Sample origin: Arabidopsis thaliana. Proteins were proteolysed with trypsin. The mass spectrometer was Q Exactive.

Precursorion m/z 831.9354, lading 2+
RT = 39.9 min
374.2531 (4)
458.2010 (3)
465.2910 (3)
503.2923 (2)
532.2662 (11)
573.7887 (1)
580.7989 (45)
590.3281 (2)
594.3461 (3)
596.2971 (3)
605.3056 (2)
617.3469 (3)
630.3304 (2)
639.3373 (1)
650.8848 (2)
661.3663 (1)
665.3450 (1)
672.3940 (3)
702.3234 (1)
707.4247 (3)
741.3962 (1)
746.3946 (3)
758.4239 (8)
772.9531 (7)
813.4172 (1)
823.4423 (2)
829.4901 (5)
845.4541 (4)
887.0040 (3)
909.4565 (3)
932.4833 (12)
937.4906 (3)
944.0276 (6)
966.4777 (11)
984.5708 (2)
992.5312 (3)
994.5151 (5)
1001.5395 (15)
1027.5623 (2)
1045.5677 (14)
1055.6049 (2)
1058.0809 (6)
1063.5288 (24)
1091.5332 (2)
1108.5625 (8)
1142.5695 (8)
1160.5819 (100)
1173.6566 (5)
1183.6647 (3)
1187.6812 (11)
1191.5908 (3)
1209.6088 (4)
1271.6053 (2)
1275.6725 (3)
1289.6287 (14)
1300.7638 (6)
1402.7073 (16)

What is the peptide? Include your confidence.
FILEPPGYEMTPIR (0.99)

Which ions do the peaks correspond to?
ion	m/z
b4	503.2923
y9++	532.2662
y10++	580.7989
y5	617.3469
y6	746.3946
y7	909.4565
y8	966.4777
y9	1063.5288
y10-H2O	1142.5695
y10	1160.5819
y11-H2O	1271.6053
y11	1289.6287
y12	1402.7073

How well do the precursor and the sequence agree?
The mass error is +4.5 ppm, as the calculated m/z is 831.9316.

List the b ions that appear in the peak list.
b4.